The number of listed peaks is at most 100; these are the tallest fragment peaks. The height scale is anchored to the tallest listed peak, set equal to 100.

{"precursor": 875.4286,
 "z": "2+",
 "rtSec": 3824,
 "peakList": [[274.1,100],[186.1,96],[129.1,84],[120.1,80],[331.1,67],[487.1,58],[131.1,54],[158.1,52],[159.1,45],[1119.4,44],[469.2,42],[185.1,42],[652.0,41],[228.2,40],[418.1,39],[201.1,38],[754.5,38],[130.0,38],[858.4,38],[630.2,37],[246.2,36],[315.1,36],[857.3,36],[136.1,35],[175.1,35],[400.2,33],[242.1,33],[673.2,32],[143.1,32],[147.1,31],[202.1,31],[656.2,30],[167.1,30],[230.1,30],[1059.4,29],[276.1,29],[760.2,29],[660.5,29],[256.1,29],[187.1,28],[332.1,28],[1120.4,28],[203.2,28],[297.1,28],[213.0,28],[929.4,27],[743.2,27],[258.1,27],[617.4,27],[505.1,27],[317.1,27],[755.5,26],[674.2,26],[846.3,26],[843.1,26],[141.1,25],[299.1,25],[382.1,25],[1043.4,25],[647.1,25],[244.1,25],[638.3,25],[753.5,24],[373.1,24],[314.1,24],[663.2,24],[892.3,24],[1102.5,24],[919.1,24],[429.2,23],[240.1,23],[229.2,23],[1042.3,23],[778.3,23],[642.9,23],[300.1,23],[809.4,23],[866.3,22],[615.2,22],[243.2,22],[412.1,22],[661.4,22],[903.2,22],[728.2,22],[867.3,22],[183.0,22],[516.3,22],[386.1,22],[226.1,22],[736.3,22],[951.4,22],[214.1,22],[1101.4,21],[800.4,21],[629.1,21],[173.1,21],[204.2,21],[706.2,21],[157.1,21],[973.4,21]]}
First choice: (cam)-TDGSSWSNKVNSINAL
Confidence in the match: favoured, 75%
Measured neutral mass: 1748.843 Da
Explained peaks:
317.1,y3
858.4,y8
274.1,b2
331.1,b3
418.1,b4
505.1,b5
778.3,b7
892.3,b8
1119.4,b10
185.1,y2-18
299.1,y3-18
256.1,b2-18
400.2,b4-18
487.1,b5-18
673.2,b6-18
760.2,b7-18
1101.4,b10-18
1102.5,b10-17
131.1,a1
246.2,a2
663.2,a6
866.3,precursor-18^2
1120.4,b10 13C

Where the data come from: Sample origin: Exaiptasia diaphana. The digest was prepared with trypsin. Spectra were recorded on Orbitrap Fusion Lumos using HCD fragmentation. Fragment tolerance: 0.5 m/z.